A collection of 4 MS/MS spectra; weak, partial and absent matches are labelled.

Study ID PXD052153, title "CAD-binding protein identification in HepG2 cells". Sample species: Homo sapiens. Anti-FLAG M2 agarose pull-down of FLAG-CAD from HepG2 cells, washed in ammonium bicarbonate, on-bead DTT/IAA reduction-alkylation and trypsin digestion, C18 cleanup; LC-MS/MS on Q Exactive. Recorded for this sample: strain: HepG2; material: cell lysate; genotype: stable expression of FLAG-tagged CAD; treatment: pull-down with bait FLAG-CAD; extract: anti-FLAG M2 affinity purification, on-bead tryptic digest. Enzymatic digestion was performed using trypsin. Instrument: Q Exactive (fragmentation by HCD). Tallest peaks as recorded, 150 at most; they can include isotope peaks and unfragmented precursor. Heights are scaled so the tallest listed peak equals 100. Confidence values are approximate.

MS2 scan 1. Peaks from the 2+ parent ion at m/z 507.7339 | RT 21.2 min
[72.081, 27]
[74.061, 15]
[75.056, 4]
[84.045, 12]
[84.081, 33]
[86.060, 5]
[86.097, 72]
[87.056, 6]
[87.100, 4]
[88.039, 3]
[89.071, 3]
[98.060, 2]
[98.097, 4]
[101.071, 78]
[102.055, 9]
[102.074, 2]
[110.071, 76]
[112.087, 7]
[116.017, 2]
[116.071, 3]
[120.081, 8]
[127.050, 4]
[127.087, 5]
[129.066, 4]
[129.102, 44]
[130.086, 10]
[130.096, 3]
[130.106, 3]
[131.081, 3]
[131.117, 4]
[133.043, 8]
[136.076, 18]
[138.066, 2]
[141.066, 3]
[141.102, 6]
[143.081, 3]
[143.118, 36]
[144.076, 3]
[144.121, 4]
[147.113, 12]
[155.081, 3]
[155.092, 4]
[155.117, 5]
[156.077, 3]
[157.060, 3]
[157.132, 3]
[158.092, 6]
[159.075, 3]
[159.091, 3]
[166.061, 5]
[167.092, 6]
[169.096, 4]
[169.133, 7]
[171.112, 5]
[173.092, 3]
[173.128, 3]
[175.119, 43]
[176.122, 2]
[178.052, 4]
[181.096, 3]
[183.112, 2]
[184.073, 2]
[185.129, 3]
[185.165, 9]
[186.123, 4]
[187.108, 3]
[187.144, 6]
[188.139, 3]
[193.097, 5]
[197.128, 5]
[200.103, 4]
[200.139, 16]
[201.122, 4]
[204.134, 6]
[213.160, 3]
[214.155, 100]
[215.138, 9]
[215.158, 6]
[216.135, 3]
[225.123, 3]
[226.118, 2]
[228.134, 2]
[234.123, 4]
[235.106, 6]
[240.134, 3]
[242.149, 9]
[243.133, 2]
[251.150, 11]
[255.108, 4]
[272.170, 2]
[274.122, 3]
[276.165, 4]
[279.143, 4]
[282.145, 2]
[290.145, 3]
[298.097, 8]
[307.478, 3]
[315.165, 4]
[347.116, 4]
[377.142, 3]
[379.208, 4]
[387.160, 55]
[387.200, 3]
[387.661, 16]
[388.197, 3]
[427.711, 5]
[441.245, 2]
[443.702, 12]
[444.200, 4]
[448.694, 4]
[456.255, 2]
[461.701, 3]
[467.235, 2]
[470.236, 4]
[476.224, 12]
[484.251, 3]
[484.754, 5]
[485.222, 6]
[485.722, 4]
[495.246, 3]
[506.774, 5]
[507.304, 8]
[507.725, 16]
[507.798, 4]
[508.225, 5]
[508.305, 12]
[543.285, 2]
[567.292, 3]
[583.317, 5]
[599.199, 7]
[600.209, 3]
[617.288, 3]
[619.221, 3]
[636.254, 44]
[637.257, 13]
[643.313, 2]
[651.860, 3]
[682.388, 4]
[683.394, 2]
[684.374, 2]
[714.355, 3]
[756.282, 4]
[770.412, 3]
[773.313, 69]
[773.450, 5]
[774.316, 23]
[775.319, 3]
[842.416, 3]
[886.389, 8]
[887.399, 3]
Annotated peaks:
* 175.119 = y1+
* 290.145 = y2+
* 476.224 = y3+
* 636.254 = y4+
* 773.313 = y5+
* 387.160 = y5++
* 886.389 = y6+
* 443.702 = y6++
* 129.066 = b1+
* 242.149 = b2+
* 379.208 = b3+
* 158.092 = y1-NH3+
* 756.282 = y5-NH3+
* 101.071 = a1+
* 214.155 = a2+
* 251.150 = internal-LH
* 298.097 = internal-HC(cam)
* 347.116 = internal-C(cam)W
* 599.199 = internal-HC(cam)WD
* 86.097 = imm. L/I
* 88.039 = imm. D
* 110.071 = imm. H
* 112.087 = imm. R-NH3
* 133.043 = imm. C(cam)
* 159.091 = imm. W
* 87.100 = imm. L/I 13C
* 102.074 = a1+ 13C
* 176.122 = y1+ 13C
* 215.158 = a2+ 13C
* 387.661 = y5++ 13C
* 444.200 = y6++ 13C
* 637.257 = y4+ 13C
* 774.316 = y5+ 13C
* 775.319 = y5+ 13C2
* 887.399 = y6+ 13C
Proposed peptide: (cam)-ALHC(cam)WDR
Certainty: fairly high
Elemental formula: C43H63N15O12S
Source protein: Palmitoleoyl-protein carboxylesterase NOTUM (NOTUM, Q6P988)
Position in protein: 410-416
Species: Homo sapiens
Measured neutral mass: 1013.453 Da
Residues whose order the peaks leave open: none

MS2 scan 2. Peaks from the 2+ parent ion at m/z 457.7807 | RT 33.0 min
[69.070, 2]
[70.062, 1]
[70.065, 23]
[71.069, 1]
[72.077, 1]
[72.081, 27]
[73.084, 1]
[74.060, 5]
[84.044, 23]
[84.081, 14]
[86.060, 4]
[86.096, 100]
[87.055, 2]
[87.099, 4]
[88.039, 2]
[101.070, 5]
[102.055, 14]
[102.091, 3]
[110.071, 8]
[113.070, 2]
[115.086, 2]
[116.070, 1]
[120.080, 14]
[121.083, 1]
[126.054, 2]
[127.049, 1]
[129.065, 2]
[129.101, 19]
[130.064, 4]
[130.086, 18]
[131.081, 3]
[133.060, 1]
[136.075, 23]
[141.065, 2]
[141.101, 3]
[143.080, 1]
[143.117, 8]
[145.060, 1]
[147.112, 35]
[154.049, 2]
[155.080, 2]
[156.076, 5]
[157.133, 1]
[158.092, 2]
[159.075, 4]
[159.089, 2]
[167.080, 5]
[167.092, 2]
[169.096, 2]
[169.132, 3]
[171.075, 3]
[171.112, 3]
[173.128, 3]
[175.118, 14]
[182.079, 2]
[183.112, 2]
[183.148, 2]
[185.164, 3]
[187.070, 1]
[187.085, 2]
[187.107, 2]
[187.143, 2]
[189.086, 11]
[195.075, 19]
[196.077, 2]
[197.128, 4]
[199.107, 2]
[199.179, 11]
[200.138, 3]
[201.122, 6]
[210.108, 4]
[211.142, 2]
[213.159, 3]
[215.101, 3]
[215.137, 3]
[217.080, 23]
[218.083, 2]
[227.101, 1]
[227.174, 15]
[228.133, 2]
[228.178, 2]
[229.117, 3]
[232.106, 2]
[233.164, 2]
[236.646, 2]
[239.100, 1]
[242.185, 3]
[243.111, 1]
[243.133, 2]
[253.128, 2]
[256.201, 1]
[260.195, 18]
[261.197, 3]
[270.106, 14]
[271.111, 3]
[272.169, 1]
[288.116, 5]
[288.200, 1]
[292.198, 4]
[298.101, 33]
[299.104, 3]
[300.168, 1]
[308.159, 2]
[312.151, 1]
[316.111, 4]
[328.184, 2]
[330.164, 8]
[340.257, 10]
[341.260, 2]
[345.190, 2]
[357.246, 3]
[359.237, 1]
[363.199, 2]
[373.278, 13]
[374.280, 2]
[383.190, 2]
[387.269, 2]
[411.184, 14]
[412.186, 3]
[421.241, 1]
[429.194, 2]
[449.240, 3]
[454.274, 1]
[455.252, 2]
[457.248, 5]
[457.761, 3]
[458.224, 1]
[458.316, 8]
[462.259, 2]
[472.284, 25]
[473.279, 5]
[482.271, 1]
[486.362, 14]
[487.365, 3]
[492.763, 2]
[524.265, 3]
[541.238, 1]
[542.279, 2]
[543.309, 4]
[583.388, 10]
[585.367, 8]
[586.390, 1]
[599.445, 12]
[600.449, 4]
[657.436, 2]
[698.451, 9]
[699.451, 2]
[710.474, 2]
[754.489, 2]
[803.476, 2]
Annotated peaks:
* 147.112 = y1+
* 260.195 = y2+
* 373.278 = y3+
* 486.362 = y4+
* 599.445 = y5+
* 187.070 = b1+
* 316.111 = b2+
* 429.194 = b3+
* 542.279 = b4+
* 129.101 = y1-H2O+
* 130.086 = y1-NH3+
* 242.185 = y2-H2O+
* 710.474 = y6-H2O+
* 298.101 = b2-H2O+
* 411.184 = b3-H2O+
* 524.265 = b4-H2O+
* 159.075 = a1+
* 288.116 = a2+
* 340.257 = internal-ILL
* 84.044 = imm. E-H2O
* 84.081 = imm. K-NH3
* 86.096 = imm. L/I
* 102.055 = imm. E
* 87.099 = imm. L/I 13C
* 261.197 = y2+ 13C
* 299.104 = b2-H2O+ 13C
* 341.260 = internal-ILL 13C
* 374.280 = y3+ 13C
* 412.186 = b3-H2O+ 13C
* 487.365 = y4+ 13C
* 600.449 = y5+ 13C
Proposed peptide: (cam)-EEILLIK
Certainty: medium
Measured neutral mass: 913.547 Da

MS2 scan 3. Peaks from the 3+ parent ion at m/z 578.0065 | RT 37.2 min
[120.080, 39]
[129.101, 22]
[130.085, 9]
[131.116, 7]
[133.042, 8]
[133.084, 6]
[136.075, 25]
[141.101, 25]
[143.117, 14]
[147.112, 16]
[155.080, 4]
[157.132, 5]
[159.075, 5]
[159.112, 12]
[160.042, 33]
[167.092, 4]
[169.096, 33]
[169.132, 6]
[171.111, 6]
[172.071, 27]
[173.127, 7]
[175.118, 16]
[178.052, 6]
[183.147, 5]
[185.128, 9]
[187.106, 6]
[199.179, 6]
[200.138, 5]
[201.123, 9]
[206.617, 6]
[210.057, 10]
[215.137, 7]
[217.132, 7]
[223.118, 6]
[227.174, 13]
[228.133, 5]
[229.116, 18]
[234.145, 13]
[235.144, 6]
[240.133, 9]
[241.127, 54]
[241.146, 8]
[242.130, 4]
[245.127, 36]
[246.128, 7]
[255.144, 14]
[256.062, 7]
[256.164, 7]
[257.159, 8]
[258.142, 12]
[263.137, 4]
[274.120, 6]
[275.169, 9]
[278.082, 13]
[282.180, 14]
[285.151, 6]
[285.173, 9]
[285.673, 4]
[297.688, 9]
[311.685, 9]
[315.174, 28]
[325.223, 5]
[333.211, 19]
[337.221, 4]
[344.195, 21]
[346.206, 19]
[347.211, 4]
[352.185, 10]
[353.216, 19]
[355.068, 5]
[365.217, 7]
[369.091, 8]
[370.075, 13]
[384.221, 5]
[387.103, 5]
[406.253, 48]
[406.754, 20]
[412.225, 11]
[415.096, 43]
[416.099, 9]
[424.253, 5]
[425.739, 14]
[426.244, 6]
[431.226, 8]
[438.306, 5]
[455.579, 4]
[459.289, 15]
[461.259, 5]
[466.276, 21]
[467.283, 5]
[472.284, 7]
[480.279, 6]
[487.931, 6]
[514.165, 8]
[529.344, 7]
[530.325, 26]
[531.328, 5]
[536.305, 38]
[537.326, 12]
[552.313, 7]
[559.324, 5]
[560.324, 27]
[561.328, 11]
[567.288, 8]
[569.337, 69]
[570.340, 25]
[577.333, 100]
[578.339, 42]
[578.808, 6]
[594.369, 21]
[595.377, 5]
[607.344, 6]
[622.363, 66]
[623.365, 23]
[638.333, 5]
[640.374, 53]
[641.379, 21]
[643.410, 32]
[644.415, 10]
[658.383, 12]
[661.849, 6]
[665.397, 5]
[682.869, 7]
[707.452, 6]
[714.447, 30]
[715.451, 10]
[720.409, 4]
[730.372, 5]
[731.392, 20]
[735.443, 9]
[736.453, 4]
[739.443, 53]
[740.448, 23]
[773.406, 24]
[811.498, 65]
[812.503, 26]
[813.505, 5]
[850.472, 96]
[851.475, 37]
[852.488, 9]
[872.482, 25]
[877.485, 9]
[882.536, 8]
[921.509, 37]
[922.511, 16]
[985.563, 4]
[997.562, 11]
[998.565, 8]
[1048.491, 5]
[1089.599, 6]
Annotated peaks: none
Proposed peptide: no peptide assigned
Measured neutral mass: 1730.998 Da

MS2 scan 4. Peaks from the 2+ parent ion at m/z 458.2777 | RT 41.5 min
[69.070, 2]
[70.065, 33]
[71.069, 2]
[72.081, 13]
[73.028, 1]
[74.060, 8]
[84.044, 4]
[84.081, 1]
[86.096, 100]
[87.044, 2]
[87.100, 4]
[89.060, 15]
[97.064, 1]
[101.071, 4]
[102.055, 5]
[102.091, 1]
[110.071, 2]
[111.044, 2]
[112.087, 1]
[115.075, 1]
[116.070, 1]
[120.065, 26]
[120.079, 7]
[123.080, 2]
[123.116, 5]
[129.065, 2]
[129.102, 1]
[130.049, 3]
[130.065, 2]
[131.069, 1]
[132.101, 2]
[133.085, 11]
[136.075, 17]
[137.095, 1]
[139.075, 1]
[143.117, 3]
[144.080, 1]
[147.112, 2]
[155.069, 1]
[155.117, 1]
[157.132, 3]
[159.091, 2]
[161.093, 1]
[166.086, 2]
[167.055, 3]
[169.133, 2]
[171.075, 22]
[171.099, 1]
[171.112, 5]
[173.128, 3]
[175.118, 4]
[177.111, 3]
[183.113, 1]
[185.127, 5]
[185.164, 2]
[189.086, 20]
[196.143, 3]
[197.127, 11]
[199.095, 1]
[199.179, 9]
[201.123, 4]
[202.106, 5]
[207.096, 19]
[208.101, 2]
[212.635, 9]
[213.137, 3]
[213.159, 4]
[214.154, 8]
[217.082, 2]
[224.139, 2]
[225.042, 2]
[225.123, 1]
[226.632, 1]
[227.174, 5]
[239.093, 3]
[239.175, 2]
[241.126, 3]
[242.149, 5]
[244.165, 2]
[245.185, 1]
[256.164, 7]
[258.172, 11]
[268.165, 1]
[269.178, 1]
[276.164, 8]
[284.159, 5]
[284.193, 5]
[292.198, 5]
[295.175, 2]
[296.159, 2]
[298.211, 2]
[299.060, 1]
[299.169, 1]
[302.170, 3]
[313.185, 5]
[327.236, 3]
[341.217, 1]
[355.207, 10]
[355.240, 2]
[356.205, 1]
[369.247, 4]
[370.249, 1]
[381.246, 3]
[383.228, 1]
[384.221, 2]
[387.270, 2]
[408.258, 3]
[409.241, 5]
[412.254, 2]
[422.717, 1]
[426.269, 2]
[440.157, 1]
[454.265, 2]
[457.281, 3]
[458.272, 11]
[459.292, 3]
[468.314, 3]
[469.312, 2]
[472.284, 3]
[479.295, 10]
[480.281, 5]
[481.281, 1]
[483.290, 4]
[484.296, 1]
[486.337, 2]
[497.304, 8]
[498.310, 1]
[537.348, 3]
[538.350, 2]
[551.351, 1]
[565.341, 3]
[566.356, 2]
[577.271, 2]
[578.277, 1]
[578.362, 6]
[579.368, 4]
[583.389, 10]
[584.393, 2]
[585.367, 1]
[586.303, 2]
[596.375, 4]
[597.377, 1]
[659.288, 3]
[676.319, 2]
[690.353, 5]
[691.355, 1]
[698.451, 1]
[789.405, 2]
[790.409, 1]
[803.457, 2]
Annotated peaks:
* 120.065 = y1+
* 207.096 = y2+
* 242.149 = b2+
* 313.185 = b3+
* 426.269 = b4+
* 497.304 = b5+
* 596.375 = b6+
* 102.055 = y1-H2O+
* 189.086 = y2-H2O+
* 302.170 = y3-H2O+
* 224.139 = b2-H2O+
* 225.123 = b2-NH3+
* 295.175 = b3-H2O+
* 296.159 = b3-NH3+
* 408.258 = b4-H2O+
* 409.241 = b4-NH3+
* 479.295 = b5-H2O+
* 480.281 = b5-NH3+
* 578.362 = b6-H2O+
* 101.071 = a1+
* 214.154 = a2+
* 469.312 = a5+
* 143.117 = internal-AV-CO
* 157.132 = internal-IA-CO
* 171.112 = internal-AV
* 173.128 = internal-LS-CO
* 183.113 = internal-LS-H2O
* 185.127 = internal-IA
* 185.164 = internal-VL-CO
* 201.123 = internal-LS
* 213.159 = internal-VL
* 256.164 = internal-ALA
* 298.211 = internal-IAL
* 369.247 = internal-IALA
* 72.081 = imm. V
* 74.060 = imm. T
* 84.044 = imm. Q-NH3
* 86.096 = imm. L/I
* 87.100 = imm. L/I 13C
* 208.101 = y2+ 13C
* 370.249 = internal-IALA 13C
* 481.281 = b5-NH3+ 13C
* 498.310 = b5+ 13C
* 579.368 = b6-H2O+ 13C
* 597.377 = b6+ 13C
Proposed peptide: QIALAVLST
Certainty: high
Elemental formula: C41H74N10O13
Source protein: Multifunctional protein CAD (CAD, P27708)
Position in protein: 875-883
Species: Homo sapiens
Measured neutral mass: 914.541 Da
Residues whose order the peaks leave open: Q1-I2